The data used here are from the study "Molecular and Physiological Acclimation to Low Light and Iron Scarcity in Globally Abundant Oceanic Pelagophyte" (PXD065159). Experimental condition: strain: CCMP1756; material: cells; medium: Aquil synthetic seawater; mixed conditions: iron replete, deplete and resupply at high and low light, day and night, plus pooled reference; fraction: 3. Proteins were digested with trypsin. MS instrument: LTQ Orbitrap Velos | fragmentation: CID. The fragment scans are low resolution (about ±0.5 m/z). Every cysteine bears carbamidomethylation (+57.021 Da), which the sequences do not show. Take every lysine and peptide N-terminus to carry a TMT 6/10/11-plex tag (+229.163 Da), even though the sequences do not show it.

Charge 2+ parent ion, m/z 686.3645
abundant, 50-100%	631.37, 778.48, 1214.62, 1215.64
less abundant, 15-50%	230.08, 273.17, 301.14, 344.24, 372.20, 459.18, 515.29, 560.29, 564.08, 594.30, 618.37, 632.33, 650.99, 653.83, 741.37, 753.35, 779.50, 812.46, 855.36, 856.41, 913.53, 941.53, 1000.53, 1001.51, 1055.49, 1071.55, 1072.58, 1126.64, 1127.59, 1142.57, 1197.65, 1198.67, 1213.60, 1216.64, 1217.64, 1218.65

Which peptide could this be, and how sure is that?
AASTAFYNAAR - 99%

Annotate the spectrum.
594.30	y5
741.37	y6
812.46	y7
913.53	y8
1000.53	y9
1071.55	y10
301.14	b1
372.20	b2
459.18	b3
560.29	b4
631.37	b5
778.48	b6
941.53	b7
1055.49	b8
1126.64	b9
1197.65	b10
273.17	a1
344.24	a2
632.33	b5 isotope
779.50	b6 isotope
1001.51	y9 isotope
1072.58	y10 isotope
1127.59	b9 isotope
1198.67	b10 isotope